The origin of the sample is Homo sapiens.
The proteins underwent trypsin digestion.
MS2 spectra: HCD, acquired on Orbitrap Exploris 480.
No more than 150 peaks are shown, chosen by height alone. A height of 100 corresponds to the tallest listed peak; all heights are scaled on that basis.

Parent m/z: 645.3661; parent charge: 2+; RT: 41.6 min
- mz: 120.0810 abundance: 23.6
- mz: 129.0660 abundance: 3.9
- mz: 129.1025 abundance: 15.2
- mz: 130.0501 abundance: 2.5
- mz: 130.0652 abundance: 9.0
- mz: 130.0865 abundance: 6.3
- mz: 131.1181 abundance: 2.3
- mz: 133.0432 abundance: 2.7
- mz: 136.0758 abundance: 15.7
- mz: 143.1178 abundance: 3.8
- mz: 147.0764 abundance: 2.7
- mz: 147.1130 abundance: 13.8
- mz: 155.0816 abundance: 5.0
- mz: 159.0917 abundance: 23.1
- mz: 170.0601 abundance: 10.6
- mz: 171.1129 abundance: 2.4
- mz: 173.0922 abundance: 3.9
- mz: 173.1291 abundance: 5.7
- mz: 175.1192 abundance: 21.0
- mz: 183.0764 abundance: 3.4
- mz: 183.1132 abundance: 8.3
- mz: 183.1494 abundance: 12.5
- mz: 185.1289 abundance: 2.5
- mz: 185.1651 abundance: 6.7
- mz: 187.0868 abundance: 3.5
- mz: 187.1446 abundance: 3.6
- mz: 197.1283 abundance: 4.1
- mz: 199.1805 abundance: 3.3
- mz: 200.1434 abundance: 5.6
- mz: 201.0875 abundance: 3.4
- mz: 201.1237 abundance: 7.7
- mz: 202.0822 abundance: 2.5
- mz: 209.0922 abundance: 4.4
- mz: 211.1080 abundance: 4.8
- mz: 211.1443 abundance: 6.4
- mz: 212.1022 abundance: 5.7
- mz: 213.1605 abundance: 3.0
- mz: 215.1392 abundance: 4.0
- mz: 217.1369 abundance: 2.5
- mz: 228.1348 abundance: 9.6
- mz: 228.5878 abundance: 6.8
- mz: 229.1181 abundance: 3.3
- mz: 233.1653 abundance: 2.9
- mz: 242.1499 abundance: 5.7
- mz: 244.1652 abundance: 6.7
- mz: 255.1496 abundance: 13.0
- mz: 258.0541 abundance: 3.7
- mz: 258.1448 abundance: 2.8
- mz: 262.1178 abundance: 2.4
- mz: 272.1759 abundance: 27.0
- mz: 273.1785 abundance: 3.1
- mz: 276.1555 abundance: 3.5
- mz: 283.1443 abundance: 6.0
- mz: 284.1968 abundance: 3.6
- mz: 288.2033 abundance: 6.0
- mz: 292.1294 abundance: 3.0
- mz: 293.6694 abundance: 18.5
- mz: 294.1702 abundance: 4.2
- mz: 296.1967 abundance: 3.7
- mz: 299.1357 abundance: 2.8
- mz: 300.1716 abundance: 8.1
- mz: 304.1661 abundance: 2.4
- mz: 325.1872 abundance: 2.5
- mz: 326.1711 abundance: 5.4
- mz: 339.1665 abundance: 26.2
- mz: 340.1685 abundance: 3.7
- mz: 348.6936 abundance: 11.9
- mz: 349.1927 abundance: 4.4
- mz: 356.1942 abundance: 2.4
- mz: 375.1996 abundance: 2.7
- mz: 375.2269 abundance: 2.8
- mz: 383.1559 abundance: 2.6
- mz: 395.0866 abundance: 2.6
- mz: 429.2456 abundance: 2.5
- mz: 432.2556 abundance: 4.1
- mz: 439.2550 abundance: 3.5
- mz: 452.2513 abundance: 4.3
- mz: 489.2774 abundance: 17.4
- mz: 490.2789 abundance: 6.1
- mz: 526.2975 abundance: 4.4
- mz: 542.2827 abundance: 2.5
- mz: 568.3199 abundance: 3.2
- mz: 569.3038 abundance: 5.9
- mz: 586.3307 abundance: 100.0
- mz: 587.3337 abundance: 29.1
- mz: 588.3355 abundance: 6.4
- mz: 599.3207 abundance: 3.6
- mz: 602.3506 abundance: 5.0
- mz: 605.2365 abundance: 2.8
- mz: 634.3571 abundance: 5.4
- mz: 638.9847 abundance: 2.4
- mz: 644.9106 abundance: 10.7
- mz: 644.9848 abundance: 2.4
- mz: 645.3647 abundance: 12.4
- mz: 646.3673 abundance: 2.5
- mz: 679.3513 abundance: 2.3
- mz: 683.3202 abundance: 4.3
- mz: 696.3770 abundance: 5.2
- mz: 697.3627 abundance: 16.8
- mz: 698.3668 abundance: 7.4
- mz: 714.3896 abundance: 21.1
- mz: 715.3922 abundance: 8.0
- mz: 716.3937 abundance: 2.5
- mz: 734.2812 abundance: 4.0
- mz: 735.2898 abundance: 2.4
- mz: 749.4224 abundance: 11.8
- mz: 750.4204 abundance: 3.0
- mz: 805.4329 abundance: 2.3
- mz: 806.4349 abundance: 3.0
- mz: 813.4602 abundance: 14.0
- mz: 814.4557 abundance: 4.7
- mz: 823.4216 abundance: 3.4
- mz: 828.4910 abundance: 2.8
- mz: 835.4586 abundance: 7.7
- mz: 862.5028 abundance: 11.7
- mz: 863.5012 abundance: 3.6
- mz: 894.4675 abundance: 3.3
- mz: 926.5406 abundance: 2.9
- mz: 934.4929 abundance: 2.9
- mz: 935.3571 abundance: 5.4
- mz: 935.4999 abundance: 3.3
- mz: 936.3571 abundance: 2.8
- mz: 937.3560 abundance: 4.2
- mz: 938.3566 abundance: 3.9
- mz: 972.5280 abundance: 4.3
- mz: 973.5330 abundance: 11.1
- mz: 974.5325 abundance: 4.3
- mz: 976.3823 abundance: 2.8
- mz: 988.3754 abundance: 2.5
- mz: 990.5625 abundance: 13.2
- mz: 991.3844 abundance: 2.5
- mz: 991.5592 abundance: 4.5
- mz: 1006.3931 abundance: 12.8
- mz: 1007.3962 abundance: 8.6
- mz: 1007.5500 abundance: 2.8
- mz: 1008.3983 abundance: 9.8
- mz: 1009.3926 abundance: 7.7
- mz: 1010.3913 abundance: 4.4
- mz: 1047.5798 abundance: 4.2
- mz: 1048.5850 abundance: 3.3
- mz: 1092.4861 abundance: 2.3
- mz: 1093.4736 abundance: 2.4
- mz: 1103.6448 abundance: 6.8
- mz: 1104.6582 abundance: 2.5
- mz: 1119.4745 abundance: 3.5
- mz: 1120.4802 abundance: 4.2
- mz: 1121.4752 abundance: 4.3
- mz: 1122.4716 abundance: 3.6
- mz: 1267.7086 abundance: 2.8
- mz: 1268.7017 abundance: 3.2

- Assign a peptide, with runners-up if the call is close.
  - WLQLFNLVEK: very strong

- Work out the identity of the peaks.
  147.1130 y1, 276.1555 y2, 375.2269 y3, 602.3506 y5, 749.4224 y6, 862.5028 y7, 990.5625 y8, 1103.6448 y9, 300.1716 b2, 129.1025 y1-H2O, 130.0865 y1-NH3, 258.1448 y2-H2O, 973.5330 y8-NH3, 272.1759 a2, 645.3647 precursor++, 120.0810 immonium F, 159.0917 immonium W, 273.1785 a2 M+1, 750.4204 y6 M+1, 863.5012 y7 M+1, 974.5325 y8-NH3 M+1, 991.5592 y8 M+1

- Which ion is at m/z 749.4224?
  m/z 749.4224 = y6; the last 6 residues (FNLVEK), charge 1+.

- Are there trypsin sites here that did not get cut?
  None present.

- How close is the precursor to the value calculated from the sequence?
  theoretical_mz=645.3663; error=-0.2 ppm.